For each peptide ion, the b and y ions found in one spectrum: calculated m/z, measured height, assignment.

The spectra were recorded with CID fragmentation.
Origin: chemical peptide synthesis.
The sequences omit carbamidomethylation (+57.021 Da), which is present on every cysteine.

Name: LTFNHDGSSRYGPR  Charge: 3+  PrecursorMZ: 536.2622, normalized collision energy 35
(165.100 1)[y3^2] (175.119 1)[y1]
(215.139 5)[b2] (272.172 1)[y2]
(329.193 1)[y3] (362.207 1)[b3]
(368.198 1)[y6^2] (393.182 1)[b7^2]
(411.714 1)[y7^2] (440.225 35)[y8^2]
(476.250 2)[b4] (480.215 2)[b9^2]
(492.257 4)[y4] (497.739 10)[y9^2]
(558.265 2)[b10^2] (566.268 23)[y10^2]
(613.309 2)[b5] (623.290 37)[y11^2]
(648.358 1)[y5] (668.307 1)[b12^2]
(696.824 100)[y12^2] (728.336 11)[b6]
(747.348 21)[y13^2] (785.358 1)[b7]
(822.422 1)[y7] (872.390 1)[b8]
(879.443 3)[y8] (959.422 1)[b9]

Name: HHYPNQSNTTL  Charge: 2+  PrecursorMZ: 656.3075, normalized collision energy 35
(233.150 6)[y2] (275.125 17)[b2]
(325.146 2)[b5^2] (334.197 1)[y3]
(389.175 3)[b6^2] (438.188 16)[b3]
(448.240 4)[y4] (489.712 14)[b8^2]
(535.241 7)[b4] (535.272 7)[y5]
(540.236 50)[b9^2] (590.760 100)[b10^2]
(649.284 2)[b5] (777.343 32)[b6]
(777.374 32)[y7] (864.375 14)[b7]
(874.427 22)[y8] (978.418 20)[b8]
(1037.490 19)[y9] (1079.465 9)[b9]
(1174.549 2)[y10]

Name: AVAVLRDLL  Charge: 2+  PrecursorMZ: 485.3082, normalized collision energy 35
(132.102 1)[y1] (171.113 24)[b2]
(242.150 31)[b3] (245.186 3)[y2]
(305.705 1)[b6^2] (315.203 1)[y5^2]
(341.218 30)[b4] (360.213 3)[y3]
(363.219 5)[b7^2] (364.737 2)[y6^2]
(419.761 56)[b8^2] (449.790 2)[y8^2]
(454.302 17)[b5] (516.314 30)[y4]
(610.404 11)[b6] (629.398 81)[y5]
(725.430 17)[b7] (728.466 35)[y6]
(799.504 100)[y7] (838.515 56)[b8]
(898.572 1)[y8]

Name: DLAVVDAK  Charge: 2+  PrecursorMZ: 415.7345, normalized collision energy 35
(147.113 1)[y1] (218.150 4)[y2]
(229.118 42)[b2] (266.160 1)[y5^2]
(300.155 25)[b3] (301.679 3)[y6^2]
(333.177 5)[y3] (358.221 1)[y7^2]
(399.224 27)[b4] (432.245 37)[y4]
(498.292 3)[b5] (531.314 40)[y5]
(602.351 100)[y6] (613.319 3)[b6]
(684.356 1)[b7]

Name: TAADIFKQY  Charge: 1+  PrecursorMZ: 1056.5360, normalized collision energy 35
(310.140 1)[y2] (359.156 6)[b4]
(438.235 12)[y3] (472.240 12)[b5]
(585.303 15)[y4] (619.309 23)[b6]
(698.387 9)[y5] (747.404 16)[b7]
(813.414 7)[y6] (875.462 100)[b8]
(884.451 7)[y7] (955.488 1)[y8]

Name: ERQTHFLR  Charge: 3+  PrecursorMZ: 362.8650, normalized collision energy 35
(143.579 1)[b2^2] (175.119 14)[y1]
(207.608 1)[b3^2] (218.139 3)[y3^2]
(258.132 2)[b4^2] (286.151 2)[b2]
(286.669 22)[y4^2] (288.203 26)[y2]
(326.662 22)[b5^2] (337.193 14)[y5^2]
(400.196 11)[b6^2] (401.222 3)[y6^2]
(414.210 6)[b3] (435.271 100)[y3]
(456.738 4)[b7^2] (479.272 4)[y7^2]
(515.257 16)[b4] (572.330 7)[y4]
(652.316 4)[b5] (673.378 1)[y5]
(799.385 1)[b6] (801.437 1)[y6]
(912.469 1)[b7]

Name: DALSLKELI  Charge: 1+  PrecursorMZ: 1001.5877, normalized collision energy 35
(300.155 1)[b3] (374.229 1)[y3]
(387.187 4)[b4] (500.271 9)[b5]
(502.324 11)[y4] (615.408 5)[y5]
(628.366 7)[b6] (702.440 7)[y6]
(757.409 62)[b7] (815.524 4)[y7]
(870.493 100)[b8] (886.561 11)[y8]